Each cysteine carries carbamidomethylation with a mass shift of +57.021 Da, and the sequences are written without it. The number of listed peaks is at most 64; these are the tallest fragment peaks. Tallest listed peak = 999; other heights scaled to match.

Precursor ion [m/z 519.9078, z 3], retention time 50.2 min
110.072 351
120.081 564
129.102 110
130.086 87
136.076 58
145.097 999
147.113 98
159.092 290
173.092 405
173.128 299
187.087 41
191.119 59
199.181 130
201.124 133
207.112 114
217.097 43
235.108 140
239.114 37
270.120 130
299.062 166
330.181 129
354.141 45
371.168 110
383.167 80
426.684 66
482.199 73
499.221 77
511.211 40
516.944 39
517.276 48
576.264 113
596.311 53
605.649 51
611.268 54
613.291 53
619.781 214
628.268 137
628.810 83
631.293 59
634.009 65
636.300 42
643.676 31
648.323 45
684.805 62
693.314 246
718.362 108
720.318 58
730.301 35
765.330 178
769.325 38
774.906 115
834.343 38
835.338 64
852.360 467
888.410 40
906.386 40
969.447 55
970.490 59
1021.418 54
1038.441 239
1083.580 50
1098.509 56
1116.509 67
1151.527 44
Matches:
1. TAFSLWSHEQTHN: 99%
Modifications: none | Formula: C69H96N20O22 | Calculated monoisotopic mass: 1556.7008 Da | Precursor error: +0.5 ppm | Backbone bonds with an ion: 10 of 12 | From protein: Zinc finger and BTB domain-containing protein 21 (ZBTB21, Q9ULJ3) | Neutral mass: 1556.702 Da | Order not fixed by the main ion series: T1-A2, H12-N13
Fragment matches:
m/z 110.072: Imm-H
m/z 120.081: Imm-F
m/z 145.097: a2
m/z 159.092: Imm-W
m/z 173.092: b2
m/z 173.128: internal SL-28
m/z 201.124: internal SL
m/z 207.112: internal FS-28
m/z 217.097: internal FS-18
m/z 235.108: internal FS
m/z 239.114: internal TH
m/z 270.120: y2
m/z 354.141: y3-17
m/z 371.168: y3
m/z 383.167: y6(2+)
m/z 426.684: y7(2+)
m/z 482.199: y4-17
m/z 499.221: y4
m/z 511.211: y8-17(2+)
m/z 576.264: y9(2+)
m/z 611.268: y10-17(2+)
m/z 619.781: y10(2+)
m/z 628.268: y5
m/z 684.805: y11-17(2+)
m/z 693.314: y11(2+)
m/z 720.318: y12-17(2+)
m/z 765.330: y6
m/z 834.343: y7-18
m/z 835.338: y7-17
m/z 852.360: y7
m/z 1021.418: y8-17
m/z 1038.441: y8
m/z 1151.527: y9

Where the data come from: The sample was obtained from Homo sapiens. Sample details: strain: U2OS; treatment: untreated; time: 0 h; extract: His10-SUMO-2 conjugate purification (denaturing). Peptide fragmentation: HCD.